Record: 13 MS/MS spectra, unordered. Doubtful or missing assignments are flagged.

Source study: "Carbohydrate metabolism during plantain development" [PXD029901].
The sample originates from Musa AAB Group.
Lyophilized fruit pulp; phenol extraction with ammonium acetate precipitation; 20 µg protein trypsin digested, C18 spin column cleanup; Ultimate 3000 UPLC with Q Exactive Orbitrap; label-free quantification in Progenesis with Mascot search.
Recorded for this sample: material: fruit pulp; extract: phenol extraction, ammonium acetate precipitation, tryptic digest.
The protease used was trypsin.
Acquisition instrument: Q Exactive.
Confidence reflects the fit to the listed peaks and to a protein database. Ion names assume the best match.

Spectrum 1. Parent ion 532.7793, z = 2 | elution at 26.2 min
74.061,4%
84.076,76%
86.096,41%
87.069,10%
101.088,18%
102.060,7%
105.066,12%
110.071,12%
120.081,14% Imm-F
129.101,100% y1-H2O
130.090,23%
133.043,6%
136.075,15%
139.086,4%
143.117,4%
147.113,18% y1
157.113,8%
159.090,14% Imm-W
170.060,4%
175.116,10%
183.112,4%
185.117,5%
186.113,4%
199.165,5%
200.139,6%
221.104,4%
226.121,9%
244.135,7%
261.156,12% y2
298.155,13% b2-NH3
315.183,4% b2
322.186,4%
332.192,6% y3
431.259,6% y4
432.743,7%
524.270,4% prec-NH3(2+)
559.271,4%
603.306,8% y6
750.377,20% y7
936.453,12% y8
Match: KWFGDVANK 99%
Mass error: -1.0 ppm | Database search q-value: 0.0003 | Residues the ladder does not order: G4-D5

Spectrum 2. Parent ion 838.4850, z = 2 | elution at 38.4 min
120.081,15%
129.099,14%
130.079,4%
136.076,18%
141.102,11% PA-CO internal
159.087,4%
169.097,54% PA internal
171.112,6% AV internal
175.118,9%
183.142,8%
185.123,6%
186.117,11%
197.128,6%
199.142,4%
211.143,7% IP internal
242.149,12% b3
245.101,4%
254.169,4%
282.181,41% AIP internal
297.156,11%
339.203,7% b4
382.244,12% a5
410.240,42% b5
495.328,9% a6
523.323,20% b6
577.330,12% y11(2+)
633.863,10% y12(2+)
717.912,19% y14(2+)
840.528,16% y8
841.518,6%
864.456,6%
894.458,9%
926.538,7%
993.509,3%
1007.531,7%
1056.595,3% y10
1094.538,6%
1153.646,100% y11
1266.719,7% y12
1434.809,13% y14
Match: GAIPALPSEPAAVELLK 90%
Mass error: -0.1 ppm | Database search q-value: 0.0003 | Residues the ladder does not order: G1-I3, S8-E9, P10-K17

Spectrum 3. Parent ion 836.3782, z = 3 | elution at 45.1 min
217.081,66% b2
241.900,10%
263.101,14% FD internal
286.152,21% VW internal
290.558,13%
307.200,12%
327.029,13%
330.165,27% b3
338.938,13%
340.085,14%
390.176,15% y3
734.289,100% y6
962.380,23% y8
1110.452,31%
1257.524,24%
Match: TDLFDFVWVQFFNNPSC(cam)HFS 90%
Mass error: +3.0 ppm | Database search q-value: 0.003 | Residues the ladder does not order: T1-D2, F4-F12, P15-C17, H18-S20

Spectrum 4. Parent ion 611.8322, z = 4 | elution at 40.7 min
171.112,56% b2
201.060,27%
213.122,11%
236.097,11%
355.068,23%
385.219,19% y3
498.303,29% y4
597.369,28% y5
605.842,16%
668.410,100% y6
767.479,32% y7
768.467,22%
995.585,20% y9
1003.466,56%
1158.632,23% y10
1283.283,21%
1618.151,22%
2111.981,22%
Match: AVSSEDKGQLTGIYDLVAVLTHK 90%
Mass error: +1.6 ppm | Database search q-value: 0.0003 | Residues the ladder does not order: A1-V2, S3-I13, D15-L16, T21-K23

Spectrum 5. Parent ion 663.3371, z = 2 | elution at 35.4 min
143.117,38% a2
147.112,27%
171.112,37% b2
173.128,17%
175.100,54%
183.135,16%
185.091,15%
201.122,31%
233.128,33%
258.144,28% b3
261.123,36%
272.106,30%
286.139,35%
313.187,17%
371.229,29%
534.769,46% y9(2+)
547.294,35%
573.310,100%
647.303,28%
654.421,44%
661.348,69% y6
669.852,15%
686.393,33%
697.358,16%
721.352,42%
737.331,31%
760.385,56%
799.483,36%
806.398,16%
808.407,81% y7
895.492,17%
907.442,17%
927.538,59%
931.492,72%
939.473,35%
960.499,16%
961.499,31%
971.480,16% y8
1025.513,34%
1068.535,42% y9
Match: GLSPYFGC(cam)IVGR 90%
Mass error: -0.1 ppm | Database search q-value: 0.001 | Residues the ladder does not order: G1-L2, G7-R12

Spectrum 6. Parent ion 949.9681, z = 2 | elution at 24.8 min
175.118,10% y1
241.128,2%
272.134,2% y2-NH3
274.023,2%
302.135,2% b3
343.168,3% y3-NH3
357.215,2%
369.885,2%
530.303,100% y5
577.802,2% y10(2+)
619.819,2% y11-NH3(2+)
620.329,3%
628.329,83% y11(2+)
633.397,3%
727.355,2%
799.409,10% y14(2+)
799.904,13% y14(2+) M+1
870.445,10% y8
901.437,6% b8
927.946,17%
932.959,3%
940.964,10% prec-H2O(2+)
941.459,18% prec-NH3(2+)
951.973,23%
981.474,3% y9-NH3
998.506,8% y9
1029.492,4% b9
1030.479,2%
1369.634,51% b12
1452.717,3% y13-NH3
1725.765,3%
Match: TAEQVDTRQPQDGLANR 90%
Mass error: -1.4 ppm | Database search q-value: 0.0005 | Residues the ladder does not order: T1-E3, Q4-D6, P10-D12, G13-N16

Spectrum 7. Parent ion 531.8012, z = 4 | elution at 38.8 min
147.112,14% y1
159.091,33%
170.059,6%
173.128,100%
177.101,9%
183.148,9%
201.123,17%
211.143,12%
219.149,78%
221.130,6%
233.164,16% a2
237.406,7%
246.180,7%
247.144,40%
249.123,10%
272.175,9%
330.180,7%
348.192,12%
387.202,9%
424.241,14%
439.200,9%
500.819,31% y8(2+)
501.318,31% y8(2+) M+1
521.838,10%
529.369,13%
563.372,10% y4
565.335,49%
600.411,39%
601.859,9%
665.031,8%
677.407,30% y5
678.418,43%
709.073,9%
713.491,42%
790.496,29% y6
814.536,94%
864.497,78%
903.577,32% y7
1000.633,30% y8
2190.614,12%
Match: LFQDKESLYPLLNFLRK 90%
Mass error: -1.0 ppm | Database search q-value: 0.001 | Residues the ladder does not order: L1-Y9, F14-R16

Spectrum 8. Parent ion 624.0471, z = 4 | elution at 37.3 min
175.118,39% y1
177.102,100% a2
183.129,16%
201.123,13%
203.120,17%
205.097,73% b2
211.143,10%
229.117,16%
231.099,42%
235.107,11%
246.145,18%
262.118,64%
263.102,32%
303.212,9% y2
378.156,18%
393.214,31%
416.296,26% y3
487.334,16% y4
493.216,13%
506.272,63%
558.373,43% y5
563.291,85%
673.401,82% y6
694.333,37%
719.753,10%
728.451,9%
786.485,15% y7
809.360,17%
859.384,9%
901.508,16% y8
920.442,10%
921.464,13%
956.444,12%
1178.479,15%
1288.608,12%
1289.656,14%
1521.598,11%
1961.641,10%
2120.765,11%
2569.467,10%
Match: FGFDDAFNYKEEEDLDAALKR 90%
Mass error: +3.9 ppm | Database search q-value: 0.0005 | Residues the ladder does not order: F1-G2, F3-E13

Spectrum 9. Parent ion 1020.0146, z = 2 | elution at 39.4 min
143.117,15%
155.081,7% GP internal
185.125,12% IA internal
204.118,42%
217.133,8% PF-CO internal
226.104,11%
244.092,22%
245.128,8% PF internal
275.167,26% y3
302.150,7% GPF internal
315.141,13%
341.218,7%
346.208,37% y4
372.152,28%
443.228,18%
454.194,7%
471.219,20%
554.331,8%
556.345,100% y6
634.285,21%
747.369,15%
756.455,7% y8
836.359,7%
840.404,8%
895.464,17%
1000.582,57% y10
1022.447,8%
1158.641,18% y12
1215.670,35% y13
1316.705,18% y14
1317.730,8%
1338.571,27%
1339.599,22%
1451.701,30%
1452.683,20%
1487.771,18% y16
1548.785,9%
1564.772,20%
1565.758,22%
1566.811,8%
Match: SYGPFGNTGGTPFSLPIAAGK 90%
Mass error: -0.7 ppm | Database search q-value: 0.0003 | Residues the ladder does not order: S1-F5, G6-N7, G10-T11, P12-F13, S14-L15, P16-I17, A19-K21

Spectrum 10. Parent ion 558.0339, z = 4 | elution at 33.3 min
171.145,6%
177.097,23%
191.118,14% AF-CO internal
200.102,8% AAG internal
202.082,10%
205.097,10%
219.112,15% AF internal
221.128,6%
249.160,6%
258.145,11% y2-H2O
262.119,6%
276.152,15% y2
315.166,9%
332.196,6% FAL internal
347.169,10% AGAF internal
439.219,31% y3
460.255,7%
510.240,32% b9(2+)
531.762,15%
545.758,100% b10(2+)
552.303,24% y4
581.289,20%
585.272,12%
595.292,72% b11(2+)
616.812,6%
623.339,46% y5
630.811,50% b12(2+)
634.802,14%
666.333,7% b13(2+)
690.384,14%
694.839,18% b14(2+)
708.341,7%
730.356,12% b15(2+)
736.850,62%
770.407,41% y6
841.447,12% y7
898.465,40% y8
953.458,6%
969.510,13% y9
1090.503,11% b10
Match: HKEHLGEMGAVAAGAFALYEK 99%
Mass error: +0.7 ppm | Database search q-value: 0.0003 | Residues the ladder does not order: H1-G9, E20-K21

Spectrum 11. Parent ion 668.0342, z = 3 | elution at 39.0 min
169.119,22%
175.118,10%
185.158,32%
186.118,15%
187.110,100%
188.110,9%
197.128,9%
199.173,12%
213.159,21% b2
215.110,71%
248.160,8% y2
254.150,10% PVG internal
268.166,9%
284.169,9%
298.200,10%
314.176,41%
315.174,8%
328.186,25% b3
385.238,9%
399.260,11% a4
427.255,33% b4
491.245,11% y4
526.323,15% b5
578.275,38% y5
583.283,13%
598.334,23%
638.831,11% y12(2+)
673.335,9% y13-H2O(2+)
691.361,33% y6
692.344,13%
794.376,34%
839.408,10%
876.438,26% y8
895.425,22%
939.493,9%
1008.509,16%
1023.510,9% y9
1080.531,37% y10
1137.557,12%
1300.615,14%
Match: LVDVVISPVGFGQLSDQTK 99%
Mass error: +1.3 ppm | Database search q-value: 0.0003 | Residues the ladder does not order: L1-V2, I6-S7, P8-V9, G12-Q13, D16-Q17, T18-K19
Apparently also in the isolation window: DVVATIVYEITPNPSDHK/3 at m/z 666.68, with 284.169 y2, 583.283 y5, 794.376 y7, 895.425 y8, 1008.509 y9, 1137.557 y10, 1300.615 y11

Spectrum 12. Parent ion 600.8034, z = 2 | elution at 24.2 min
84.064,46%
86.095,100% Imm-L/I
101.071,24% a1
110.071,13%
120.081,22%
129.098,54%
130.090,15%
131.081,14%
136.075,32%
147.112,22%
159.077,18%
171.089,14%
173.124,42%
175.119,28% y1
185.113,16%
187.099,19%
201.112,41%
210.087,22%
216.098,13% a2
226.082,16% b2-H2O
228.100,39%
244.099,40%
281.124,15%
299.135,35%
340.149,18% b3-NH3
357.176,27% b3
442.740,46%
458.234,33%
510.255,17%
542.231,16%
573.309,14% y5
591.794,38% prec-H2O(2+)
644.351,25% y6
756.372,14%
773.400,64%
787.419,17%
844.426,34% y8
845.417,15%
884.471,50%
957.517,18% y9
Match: QDIAEANANVR 50%; alternatively QDLAEANANVR 50%

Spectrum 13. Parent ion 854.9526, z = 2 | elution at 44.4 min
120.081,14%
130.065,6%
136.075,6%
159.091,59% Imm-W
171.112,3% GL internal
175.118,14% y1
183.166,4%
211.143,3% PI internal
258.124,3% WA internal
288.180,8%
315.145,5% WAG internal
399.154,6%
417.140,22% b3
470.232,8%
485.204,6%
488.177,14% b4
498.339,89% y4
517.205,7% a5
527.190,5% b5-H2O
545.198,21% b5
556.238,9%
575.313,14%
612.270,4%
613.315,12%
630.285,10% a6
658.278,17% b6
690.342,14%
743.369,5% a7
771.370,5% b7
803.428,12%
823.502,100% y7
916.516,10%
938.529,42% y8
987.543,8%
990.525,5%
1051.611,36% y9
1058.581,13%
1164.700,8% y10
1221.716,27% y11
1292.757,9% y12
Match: DDWAGLLDPIDPLLR 99%
Mass error: +4.4 ppm | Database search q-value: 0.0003 | Residues the ladder does not order: D1-W3, P9-D11, P12-L14